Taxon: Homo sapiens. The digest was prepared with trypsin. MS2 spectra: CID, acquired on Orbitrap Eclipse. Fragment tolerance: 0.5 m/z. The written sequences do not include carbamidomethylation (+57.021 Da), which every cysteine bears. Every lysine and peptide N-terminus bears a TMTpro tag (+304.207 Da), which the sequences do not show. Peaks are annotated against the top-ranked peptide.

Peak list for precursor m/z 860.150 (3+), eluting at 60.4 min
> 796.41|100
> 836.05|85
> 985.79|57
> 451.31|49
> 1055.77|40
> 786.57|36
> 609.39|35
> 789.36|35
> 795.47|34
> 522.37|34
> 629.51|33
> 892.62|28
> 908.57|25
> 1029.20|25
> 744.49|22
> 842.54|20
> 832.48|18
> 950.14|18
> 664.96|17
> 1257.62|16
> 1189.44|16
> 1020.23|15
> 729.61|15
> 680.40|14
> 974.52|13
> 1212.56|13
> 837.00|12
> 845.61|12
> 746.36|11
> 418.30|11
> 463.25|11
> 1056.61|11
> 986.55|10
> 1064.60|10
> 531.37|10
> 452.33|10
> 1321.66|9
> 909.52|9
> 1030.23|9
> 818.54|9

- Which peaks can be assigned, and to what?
  - y1, 451.31
- y1 M+1, 452.33
- b2, 463.25
- y2, 522.37
- y3, 609.39
- b10^2, 629.51
- b11^2, 664.96
- y4, 680.40
- b12^2, 729.61
- b5, 744.49
- b14^2, 786.57
- y5, 795.47
- b15^2, 836.05
- b6, 845.61
- b16^2, 892.62
- y6, 908.57
- y6 M+1, 909.52
- b17^2, 950.14
- y17^2, 974.52
- b18^2, 985.79
- b19-H2O^2, 1020.23
- b19^2, 1029.20
- b20-H2O^2, 1055.77
- y8, 1064.60
- b10, 1257.62
- y11, 1321.66

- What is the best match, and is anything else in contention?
  SAPAITQGQVAEGGVLDASAK (prob. 99%)